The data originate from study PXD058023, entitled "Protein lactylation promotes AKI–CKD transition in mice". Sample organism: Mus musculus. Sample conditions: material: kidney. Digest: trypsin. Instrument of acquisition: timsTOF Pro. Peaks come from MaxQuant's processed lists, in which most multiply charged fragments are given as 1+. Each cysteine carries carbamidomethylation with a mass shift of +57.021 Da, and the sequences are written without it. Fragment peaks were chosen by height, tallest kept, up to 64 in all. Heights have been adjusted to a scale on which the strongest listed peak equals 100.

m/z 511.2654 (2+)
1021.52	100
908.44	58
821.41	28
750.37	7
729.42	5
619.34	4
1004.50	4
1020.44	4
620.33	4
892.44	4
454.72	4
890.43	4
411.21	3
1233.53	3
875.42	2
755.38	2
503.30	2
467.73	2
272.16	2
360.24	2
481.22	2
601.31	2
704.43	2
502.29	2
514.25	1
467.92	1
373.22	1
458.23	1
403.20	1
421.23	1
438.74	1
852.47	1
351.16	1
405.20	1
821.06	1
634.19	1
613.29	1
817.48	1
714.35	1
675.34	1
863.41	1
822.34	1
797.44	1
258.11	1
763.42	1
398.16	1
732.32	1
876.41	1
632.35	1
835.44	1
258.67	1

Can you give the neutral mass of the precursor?
Take the m/z, subtract 1.00728, multiply what remains by 2, and you get 1020.516 Da.

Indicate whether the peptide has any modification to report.
Yes, hydroxyisobutyrylation on K5.

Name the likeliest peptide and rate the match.
ISAMK[+86.0368]EEK
Confidence: 90%
Also possible: none close

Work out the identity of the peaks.
405.20 -> y3+, 619.34 -> y4+, 750.37 -> y5+, 821.41 -> y6+, 411.21 -> y6++, 908.44 -> y7+, 454.72 -> y7++, 272.16 -> b3+, 403.20 -> b4+, 875.42 -> b7+, 601.31 -> y4-H2O+, 890.43 -> y7-H2O+, 1021.52 -> precursor+

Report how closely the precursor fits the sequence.
theoretical_mz=511.2653; error=+0.1 ppm.

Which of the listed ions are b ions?
b3, b4 and b7.